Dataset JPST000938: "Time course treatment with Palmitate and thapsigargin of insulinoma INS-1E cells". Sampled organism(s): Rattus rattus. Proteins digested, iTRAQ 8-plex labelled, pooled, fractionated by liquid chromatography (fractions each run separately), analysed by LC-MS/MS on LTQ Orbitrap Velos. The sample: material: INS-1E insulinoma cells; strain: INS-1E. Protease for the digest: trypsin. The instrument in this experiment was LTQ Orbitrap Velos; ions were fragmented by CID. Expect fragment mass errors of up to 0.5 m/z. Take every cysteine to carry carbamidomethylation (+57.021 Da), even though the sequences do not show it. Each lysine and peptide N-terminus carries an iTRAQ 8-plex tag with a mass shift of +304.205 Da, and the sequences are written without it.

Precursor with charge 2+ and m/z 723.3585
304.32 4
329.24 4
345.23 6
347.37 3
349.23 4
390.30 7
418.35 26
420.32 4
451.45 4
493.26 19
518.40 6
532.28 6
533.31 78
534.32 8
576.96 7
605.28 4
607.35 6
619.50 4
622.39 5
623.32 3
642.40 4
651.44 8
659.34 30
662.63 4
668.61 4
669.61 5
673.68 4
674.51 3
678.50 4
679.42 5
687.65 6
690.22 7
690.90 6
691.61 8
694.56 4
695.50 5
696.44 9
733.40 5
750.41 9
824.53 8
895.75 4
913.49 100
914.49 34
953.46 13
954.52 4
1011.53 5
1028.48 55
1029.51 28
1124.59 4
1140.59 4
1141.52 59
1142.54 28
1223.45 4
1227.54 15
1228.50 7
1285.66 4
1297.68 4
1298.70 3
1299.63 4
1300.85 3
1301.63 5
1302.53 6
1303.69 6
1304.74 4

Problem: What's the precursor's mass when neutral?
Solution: The m/z less the proton mass (1.00728), all multiplied by 2, is 1444.702 Da.

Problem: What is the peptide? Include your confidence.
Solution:
1. IDYQESSSGR (confident, 98%)

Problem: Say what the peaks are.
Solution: 390.30 [a1] | 418.35 [b1] | 493.26 [y5] | 533.31 [b2] | 534.32 [b2 M+1] | 605.28 [y6-NH3] | 622.39 [y6] | 678.50 [b3-H2O] | 696.44 [b3] | 733.40 [y7-NH3] | 750.41 [y7] | 824.53 [b4] | 913.49 [y8] | 914.49 [y8 M+1] | 953.46 [b5] | 954.52 [b5 M+1] | 1011.53 [y9-NH3] | 1028.48 [y9] | 1029.51 [y9 M+1]

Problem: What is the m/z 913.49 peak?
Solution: m/z 913.49 is due to y8, that is, the last 8 residues (YQESSSGR), charge 1+.

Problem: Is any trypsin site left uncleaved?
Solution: Zero missed sites.